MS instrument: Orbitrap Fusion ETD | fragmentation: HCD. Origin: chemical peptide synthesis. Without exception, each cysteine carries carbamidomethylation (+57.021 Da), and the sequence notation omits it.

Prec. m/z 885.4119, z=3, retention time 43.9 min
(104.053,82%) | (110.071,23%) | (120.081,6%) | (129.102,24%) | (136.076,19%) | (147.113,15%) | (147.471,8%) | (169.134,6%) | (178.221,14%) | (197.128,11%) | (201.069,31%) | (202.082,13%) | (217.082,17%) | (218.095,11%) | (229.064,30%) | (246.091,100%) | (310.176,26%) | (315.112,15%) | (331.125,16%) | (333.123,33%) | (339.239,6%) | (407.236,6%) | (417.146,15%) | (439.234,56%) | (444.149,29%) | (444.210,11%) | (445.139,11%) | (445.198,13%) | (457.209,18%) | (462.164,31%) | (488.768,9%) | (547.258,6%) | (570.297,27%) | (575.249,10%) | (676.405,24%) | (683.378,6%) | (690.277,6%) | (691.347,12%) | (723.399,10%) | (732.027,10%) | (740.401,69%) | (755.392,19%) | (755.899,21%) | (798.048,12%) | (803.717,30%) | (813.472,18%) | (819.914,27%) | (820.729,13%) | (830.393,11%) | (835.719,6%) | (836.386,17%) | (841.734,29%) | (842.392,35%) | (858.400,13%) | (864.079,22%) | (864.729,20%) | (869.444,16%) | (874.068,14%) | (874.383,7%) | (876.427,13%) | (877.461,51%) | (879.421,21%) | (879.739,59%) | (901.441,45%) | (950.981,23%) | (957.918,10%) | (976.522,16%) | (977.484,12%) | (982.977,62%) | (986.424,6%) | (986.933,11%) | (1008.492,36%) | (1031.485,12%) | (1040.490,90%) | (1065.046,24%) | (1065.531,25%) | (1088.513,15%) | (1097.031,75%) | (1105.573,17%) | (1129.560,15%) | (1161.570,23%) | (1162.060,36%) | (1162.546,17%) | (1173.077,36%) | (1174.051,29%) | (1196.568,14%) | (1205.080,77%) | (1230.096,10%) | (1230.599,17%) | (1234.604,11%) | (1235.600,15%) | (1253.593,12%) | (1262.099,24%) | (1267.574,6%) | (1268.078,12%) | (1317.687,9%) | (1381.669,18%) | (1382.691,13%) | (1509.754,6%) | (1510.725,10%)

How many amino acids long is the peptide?
It has 21 residues.

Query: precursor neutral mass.
2653.214 Da, i.e. (m/z − 1.00728) × 3.

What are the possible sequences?
MNSELDYYEKFEEVHGILM(+15.99)YK
Assignment confidence: 99%

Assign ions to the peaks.
y1 = 147.113, y2 = 310.176, y3 = 457.209, y4 = 570.297, y5 = 683.378, y6 = 740.401, y7 = 877.461, y7++ = 439.234, y8 = 976.522, y8++ = 488.768, y9 = 1105.573, y10 = 1234.604, y11 = 1381.669, y11++ = 691.347, y12++ = 755.392, y13++ = 819.914, y14++ = 901.441, y15++ = 982.977, y16++ = 1040.490, y17++ = 1097.031, y19++ = 1205.080, y19+++ = 803.717, y20++ = 1262.099, y20+++ = 841.734, b2 = 246.091, b3 = 333.123, b4 = 462.164, b5 = 575.249, b6 = 690.277, b15++ = 957.918, b16++ = 986.424, y1-H2O = 129.102, y6-CH4SO = 676.405, y7-CH4SO = 813.472, y7-CH4SO++ = 407.236, y11-CH4SO = 1317.687, y12-CH4SO++ = 723.399, y14-CH4SO++ = 869.444, y15-CH4SO++ = 950.981, y16-CH4SO++ = 1008.492, y16-H2O++ = 1031.485, y17-CH4SO++ = 1065.046, y19-CH4SO++ = 1173.077, y19-NH3++ = 1196.568, y20-CH4SO++ = 1230.096, b2-NH3 = 229.064, b3-H2O = 315.112, b4-H2O = 444.149, b4-NH3 = 445.139, a2 = 218.095, a5 = 547.258, parent-CH4SO+++ = 864.079, parent-NH3+++ = 879.739, internal-NS = 202.082, internal-SE = 217.082, internal-NSE = 331.125, internal-NSEL = 444.210, internal-SELD = 445.198, immonium M = 104.053, immonium H = 110.071, immonium F = 120.081, immonium Y = 136.076, y12++ M+1 = 755.899, b16++ M+1 = 986.933, y17-CH4SO++ M+1 = 1065.531, y20-CH4SO++ M+1 = 1230.599, y10 M+1 = 1235.600, y11 M+1 = 1382.691